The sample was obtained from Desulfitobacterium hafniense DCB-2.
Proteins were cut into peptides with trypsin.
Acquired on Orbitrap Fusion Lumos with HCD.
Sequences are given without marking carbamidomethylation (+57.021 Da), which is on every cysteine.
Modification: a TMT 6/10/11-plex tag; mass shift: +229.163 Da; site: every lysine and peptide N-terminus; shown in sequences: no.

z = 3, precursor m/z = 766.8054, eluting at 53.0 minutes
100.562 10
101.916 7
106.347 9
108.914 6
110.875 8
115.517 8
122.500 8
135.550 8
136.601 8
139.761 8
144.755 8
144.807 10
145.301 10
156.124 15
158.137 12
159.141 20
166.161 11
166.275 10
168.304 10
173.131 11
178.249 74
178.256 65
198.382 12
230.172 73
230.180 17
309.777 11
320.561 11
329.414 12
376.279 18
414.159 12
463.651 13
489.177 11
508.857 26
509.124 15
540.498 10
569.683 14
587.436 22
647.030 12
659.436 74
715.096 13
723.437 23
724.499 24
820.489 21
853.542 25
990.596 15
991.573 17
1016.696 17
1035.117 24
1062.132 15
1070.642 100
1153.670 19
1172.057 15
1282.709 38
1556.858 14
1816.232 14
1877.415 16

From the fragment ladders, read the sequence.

Precursor m/z 766.8054 at 3+ works out to 2297.394 Da neutral mass.

y ladder as read from the C-terminus, with water plus a proton (19.018) as the base:
y1 376.279: +357.261 = K(+229.16)
y? 659.436: +283.157 = a gap that this step does not resolve
y? 1016.696: +357.260 = K(+229.16)
From the last y ion to the intact peptide (MH+): 1281.71 = a gap that this step does not resolve

Start at 1.007 (a proton) and follow the b series from the N-terminus:
b1 587.436: +586.429 = K(+229.16) with the terminal +229.16
b2 724.499: +137.063 = H
b3 853.542: +129.043 = E
b4 990.596: +137.054 = H
b5 1153.670: +163.074 = Y
b6 1282.709: +129.039 = E

Reading, N- to C-terminus: KHEHYEK{283.157}K (unresolved stretches are given as masses).

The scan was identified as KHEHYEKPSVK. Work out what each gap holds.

- PSV: calculated 283.153, observed 283.157
Its calculated mass is 2297.367 Da, and the precursor gives 2297.394.

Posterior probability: 0.99
Interpreted peaks:
376.28	y1
659.44	y4
1016.70	y5
508.86	y5^2
723.44	y8^2
587.44	b1
724.50	b2
853.54	b3
990.60	b4
1153.67	b5
1282.71	b6
820.49	b7^2
230.17	intact tag